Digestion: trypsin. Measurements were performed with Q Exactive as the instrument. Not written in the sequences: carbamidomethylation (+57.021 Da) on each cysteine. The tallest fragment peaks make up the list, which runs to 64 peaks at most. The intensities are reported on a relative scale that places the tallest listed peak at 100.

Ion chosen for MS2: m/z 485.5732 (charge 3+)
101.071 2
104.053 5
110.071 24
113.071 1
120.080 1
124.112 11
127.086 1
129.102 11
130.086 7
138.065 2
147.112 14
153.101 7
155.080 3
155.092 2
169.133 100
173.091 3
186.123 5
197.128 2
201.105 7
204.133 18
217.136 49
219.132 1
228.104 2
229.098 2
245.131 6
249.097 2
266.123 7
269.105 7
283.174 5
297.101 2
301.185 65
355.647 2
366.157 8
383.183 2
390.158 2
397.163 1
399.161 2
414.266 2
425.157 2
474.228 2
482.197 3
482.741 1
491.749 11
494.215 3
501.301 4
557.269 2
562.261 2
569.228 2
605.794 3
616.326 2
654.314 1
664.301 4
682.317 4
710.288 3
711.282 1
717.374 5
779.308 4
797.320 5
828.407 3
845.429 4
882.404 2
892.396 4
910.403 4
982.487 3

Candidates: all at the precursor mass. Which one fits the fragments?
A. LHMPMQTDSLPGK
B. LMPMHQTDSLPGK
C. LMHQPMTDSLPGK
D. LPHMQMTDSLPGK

LMPMHQTDSLPGK, listed as B.

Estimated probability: 99%
Peaks accounted for: 301.19 y3, 217.14 a2, 110.07 Imm-H, 204.13 y2, 147.11 y1, 491.75 y9^2, 129.10 y1-18, 366.16 int. PMH, 266.12 int. HQ, 130.09 y1-17, 201.11 int. MP-28, 269.11 int. MH, 245.13 b2, 186.12 y2-18, 283.17 y3-18, 104.05 Imm-M, 717.37 y7, 845.43 y8, 501.30 y5, 155.08 int. PG, 482.20 int. HQTD, 494.22 int. PMHQ, 710.29 int. PMHQTD, 605.79 y11^2, 982.49 y9, 828.41 y8-17, 229.10 int. MP, 414.27 y4, 616.33 y6, 557.27 y10^2, 101.07 Imm-Q, 397.16 int. MHQ, 127.09 int. PG-28, 482.74 y9-18^2